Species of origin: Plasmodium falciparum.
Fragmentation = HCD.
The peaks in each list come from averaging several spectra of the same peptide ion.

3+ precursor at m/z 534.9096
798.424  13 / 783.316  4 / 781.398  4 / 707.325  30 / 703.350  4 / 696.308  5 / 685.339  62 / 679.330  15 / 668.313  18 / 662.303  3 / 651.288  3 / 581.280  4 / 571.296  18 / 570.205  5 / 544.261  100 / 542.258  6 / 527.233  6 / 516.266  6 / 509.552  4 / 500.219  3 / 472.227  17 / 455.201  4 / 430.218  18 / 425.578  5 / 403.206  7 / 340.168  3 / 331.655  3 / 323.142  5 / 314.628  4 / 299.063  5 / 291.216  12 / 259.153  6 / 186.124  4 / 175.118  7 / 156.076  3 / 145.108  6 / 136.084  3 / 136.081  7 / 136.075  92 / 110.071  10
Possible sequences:
1. [+144.1021]-NGNNYINVS[+79.9663]NNR | confident, 99%
Share of listed intensity explained: 77%; Cleavages seen: 8 of 11; Order taken from the database: G2-N3, N7-V8
Fragment ions:
798.424  13 [y7-H3PO4] / 783.316  4 [y6] / 781.398  4 [n/a] / 707.325  30 [b5] / 703.350  4 [n/a] / 696.308  5 [n/a] / 685.339  62 [y6-H3PO4] / 679.330  15 [a5] / 668.313  18 [n/a] / 662.303  3 [n/a] / 651.288  3 [n/a] / 581.280  4 [n/a] / 571.296  18 [y5-H3PO4] / 570.205  5 [y4] / 544.261  100 [b4] / 542.258  6 [n/a] / 527.233  6 [b4-NH3] / 516.266  6 [a4] / 509.552  4 [n/a] / 500.219  3 [n/a] / 472.227  17 [y4-H3PO4] / 455.201  4 [n/a] / 430.218  18 [b3] / 425.578  5 [n/a] / 403.206  7 [y3] / 340.168  3 [n/a] / 331.655  3 [n/a] / 323.142  5 [n/a] / 314.628  4 [n/a] / 299.063  5 [n/a] / 291.216  12 [n/a] / 259.153  6 [b1] / 186.124  4 [n/a] / 175.118  7 [y1] / 156.076  3 [n/a] / 145.108  6 [whole tag] / 136.084  3 [n/a] / 136.081  7 [n/a] / 136.075  92 [imm Y] / 110.071  10 [n/a]